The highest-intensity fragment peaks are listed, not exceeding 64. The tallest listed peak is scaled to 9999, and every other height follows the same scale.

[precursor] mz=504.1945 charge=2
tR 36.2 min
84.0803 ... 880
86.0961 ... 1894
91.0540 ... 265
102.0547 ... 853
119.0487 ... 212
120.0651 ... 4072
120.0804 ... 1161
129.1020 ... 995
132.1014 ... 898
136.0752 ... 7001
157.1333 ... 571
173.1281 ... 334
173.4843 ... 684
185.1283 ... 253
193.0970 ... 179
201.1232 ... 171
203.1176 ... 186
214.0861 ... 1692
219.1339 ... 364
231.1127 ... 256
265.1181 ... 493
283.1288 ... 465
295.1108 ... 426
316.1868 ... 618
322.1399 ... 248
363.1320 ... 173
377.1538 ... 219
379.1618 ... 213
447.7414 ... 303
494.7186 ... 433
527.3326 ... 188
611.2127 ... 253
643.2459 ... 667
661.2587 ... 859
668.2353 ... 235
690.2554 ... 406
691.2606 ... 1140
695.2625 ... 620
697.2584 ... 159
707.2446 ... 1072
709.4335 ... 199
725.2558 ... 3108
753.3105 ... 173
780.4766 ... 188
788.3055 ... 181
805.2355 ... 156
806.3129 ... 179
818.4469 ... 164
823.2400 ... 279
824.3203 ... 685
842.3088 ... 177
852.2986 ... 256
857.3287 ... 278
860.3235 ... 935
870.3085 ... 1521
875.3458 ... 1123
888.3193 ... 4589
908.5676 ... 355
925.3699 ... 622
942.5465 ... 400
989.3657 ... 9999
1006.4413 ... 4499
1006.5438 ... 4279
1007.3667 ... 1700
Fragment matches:
120.0651  y1
283.1288  y2
295.1108  b2
611.2127  b6
668.2353  b7
725.2558  b8
888.3193  b9
102.0547  y1-H2O
265.1181  y2-H2O
322.1399  y3-H2O
379.1618  y4-H2O
695.2625  y8-H2O
231.1127  b2-CH4SO
661.2587  b8-CH4SO
707.2446  b8-H2O
824.3203  b9-CH4SO
870.3085  b9-H2O
697.2584  a8
860.3235  a9
120.0804  immonium F
136.0752  immonium Y
Sequences that fit:
1) FM(ox)GGSDGGYT	99%
Elemental formula: C42H58N10O17S; Calculated mass: 1006.3702 Da; Mass error: +4.2 ppm; Share of listed intensity explained: 43%; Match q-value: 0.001; Protein's organism: Homo sapiens; Measured neutral mass: 1006.374 Da; Residues the ladder does not order: F1-M2, G3-D6

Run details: The sample was obtained from Homo sapiens. The sample: run type: fraction series; strain: SK-N-MC expressing HLA-A*02:01; material: cells; health: Ewing sarcoma; treatment: untreated; extract: HLA class I peptides (bb7.2 immunoprecipitation); fraction: 3. The peptides were analyzed without enzymatic digestion. Analysis was carried out on Orbitrap Fusion.